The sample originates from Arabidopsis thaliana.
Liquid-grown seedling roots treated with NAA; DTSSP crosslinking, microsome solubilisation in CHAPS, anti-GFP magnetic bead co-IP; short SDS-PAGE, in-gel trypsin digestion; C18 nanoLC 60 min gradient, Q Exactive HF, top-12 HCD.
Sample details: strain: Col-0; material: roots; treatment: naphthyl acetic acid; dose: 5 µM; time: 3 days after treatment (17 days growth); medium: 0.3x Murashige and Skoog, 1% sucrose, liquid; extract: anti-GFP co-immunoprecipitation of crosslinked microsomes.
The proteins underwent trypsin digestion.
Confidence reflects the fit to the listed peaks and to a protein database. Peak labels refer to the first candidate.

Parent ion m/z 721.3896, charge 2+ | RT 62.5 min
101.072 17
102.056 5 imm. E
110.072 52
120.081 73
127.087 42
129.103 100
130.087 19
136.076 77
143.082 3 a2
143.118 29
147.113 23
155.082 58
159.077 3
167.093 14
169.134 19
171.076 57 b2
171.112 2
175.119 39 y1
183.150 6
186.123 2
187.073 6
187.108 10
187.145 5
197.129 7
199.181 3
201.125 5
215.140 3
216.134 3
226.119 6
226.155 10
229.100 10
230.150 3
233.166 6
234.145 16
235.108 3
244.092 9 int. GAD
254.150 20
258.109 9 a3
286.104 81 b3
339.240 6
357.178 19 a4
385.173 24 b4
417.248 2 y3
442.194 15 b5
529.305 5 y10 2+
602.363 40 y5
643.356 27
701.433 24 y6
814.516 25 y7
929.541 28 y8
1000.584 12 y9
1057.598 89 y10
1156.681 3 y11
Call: (fo)-AADVGADLVGKIER, probability 85%; alternatively none of these, probability 15%
Calculated mass: 1440.7573 Da | Precursor error: +5.1 ppm | Cleavages seen: 10 of 13 | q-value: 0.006 | From protein: Pyrophosphate-energized vacuolar membrane proton pump 1 (AVP1, P31414) | Protein positions: 255-268 | Taxon: Arabidopsis thaliana